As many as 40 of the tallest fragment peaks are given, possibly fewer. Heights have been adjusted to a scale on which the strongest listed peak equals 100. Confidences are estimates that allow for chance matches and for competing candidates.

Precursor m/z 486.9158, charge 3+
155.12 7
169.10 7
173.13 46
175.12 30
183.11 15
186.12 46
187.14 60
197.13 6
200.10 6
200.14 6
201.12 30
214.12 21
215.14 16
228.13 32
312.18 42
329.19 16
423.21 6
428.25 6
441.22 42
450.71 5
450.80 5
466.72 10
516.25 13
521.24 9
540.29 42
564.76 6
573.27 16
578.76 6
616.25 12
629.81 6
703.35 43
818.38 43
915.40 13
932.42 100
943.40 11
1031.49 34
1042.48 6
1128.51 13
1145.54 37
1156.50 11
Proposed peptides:
1) VTINVNDYVEHR (99%)
Mods: none; Formula: C63H99N19O21; Theoretical neutral mass: 1457.7263 Da; Matched intensity: 89%; Backbone bonds with an ion: 10 of 11; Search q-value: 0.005; Protein match: RNA-binding protein KhpB (kphB, A0A0H2ZPS7); Residues: 254-265; Species: Streptococcus pneumoniae; Stretches of unproven order: V1-T2
Assignments:
155.12 7 n/a
169.10 7 n/a
173.13 46 a2
175.12 30 y1
183.11 15 b2-18
186.12 46 internal NV-28
187.14 60 internal TI-28
197.13 6 internal TI-18
200.10 6 n/a
200.14 6 internal IN-28
201.12 30 b2
214.12 21 internal NV
215.14 16 internal TI
228.13 32 internal IN
312.18 42 y2
329.19 16 n/a
423.21 6 y3-18
428.25 6 b4
441.22 42 y3
450.71 5 n/a
450.80 5 n/a
466.72 10 y7^2
516.25 13 y8^2
521.24 9 n/a
540.29 42 y4
564.76 6 y9-17^2
573.27 16 y9^2
578.76 6 n/a
616.25 12 n/a
629.81 6 y10^2
703.35 43 y5
818.38 43 y6
915.40 13 y7-17
932.42 100 y7
943.40 11 n/a
1031.49 34 y8
1042.48 6 n/a
1128.51 13 y9-17
1145.54 37 y9
1156.50 11 n/a

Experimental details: Biological source: Streptococcus pneumoniae D39. Experimental condition: strain: D39; material: cell lysate; medium: C+Y medium; time: exponential phase (OD600 0.2); extract: GFP-Trap pull-down. Protease used: trypsin. Measurements were performed with Orbitrap Exploris 480 as the instrument.